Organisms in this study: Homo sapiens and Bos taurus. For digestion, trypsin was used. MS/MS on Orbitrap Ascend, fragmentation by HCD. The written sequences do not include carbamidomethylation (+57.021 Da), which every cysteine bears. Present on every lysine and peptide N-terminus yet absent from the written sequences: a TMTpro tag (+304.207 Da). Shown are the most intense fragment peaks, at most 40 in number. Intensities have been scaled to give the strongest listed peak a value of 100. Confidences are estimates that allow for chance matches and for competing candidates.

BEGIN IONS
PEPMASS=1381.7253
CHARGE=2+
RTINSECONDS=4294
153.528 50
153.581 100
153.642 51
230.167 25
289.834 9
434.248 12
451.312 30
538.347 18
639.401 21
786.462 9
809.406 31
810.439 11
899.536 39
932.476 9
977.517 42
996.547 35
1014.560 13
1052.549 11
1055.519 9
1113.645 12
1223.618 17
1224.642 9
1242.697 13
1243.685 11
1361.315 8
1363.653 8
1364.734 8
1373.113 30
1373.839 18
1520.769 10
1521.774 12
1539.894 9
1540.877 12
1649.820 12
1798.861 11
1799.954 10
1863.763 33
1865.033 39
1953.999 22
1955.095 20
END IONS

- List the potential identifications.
  EIFDSRGNPTVEVDLFTSK
Estimated confidence: secure

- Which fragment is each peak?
  977.517 y15^2, 899.536 y5, 996.547 y6-18, 451.312 y1, 1953.999 y15, 639.401 y3, 538.347 y2, 1223.618 b8, 1242.697 y8, 1014.560 y6, 1649.820 b12, 1113.645 y7, 434.248 b1, 1521.774 b11 13C, 1052.549 b6, 1520.769 b11, 1224.642 y8-18, 932.476 b14^2, 786.462 y4

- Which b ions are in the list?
  b1, b6, b8, b11, b12 and b14.